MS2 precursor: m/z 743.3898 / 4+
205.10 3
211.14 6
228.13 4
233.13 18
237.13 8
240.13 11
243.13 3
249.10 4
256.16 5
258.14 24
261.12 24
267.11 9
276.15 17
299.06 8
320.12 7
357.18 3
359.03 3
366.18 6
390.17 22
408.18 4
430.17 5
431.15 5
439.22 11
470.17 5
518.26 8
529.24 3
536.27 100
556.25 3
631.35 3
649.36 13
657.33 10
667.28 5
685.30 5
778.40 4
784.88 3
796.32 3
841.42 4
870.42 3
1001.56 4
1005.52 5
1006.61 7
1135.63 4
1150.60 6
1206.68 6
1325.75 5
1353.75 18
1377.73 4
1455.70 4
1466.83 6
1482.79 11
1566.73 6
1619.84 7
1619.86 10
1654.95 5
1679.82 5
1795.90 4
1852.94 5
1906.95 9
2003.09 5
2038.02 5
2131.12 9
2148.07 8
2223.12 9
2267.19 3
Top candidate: VGQGFDVHEFAEGRPLIIGGLEIPYEK [90%]
Modifications: none
Theoretical neutral mass: 2969.5287 Da
Mass error: +0.5 ppm
Backbone bonds with an ion: 11 of 26
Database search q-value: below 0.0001
From protein: 2-C-methyl-D-erythritol 2,4-cyclodiphosphate synthase (ispF, A0A0B6AHS0)
Location: 5-31
Protein's organism: Priestia megaterium
Neutral mass: 2969.530 Da
Identified fragments: 228.13 int. IGG, 258.14 y2-H2O, 276.15 y2, 320.12 int. GFD, 357.18 int. GGLE, 366.18 int. VHE, 390.17 int. PYE, 439.22 y3, 518.26 y4-H2O, 536.27 y4, 631.35 y5-H2O, 649.36 y5, 778.40 y6, 870.42 b16^2+, 1001.56 y18^2+, 1005.52 y9, 1654.95 y15, 1852.94 b17, 2131.12 y19

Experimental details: The biological source of the sample is Priestia megaterium NBRC 15308 = ATCC 14581. Sample conditions: strain: NBRC 15308 (ATCC 14581). Proteolysis: trypsin. The measurements were made on Q Exactive.